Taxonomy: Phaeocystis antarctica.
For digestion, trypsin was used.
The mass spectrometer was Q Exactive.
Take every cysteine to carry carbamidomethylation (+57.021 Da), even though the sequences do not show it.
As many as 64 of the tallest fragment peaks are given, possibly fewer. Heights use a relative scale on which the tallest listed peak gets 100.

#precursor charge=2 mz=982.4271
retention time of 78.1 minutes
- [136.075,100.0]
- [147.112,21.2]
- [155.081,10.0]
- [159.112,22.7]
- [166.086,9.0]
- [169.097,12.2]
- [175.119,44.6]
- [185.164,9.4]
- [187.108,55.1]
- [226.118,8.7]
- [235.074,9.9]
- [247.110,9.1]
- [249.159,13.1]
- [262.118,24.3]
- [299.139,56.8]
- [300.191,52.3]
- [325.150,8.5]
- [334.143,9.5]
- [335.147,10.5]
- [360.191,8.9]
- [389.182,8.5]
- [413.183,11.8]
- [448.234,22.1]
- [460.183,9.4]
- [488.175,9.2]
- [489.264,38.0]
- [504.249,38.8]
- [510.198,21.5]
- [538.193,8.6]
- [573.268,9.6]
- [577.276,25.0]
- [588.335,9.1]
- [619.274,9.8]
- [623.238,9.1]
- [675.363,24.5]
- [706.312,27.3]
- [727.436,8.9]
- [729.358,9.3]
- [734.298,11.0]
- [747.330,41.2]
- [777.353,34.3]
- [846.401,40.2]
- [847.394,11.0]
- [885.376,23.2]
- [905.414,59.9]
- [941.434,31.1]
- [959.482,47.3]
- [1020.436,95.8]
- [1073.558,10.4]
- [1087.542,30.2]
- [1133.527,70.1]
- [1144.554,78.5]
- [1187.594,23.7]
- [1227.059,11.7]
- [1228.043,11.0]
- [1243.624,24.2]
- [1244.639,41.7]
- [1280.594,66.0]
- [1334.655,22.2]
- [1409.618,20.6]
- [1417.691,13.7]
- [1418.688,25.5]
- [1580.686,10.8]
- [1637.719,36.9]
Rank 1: YYGGNEFIDQAEELCR
Certainty: almost certain, 99%
Close rivals: nothing close
Modified residues: only the fixed ones | Calculated mass: 1962.8418 Da | Precursor mass error: -1.1 ppm | Matched intensity: 41% | Bonds covered: 13 of 15 | Stretches of unproven order: G4-N5
Assigned peaks:
imm(Y): 136.075
y8: 1020.436
y9: 1133.527
y10: 1280.594
y7: 905.414
a2: 299.139
y1: 175.119
y14: 1637.719
y6: 777.353
y5: 706.312
y4: 577.276
y3: 448.234
y11: 1409.618
y13: 1580.686
y2: 335.147
b5-NH3: 538.193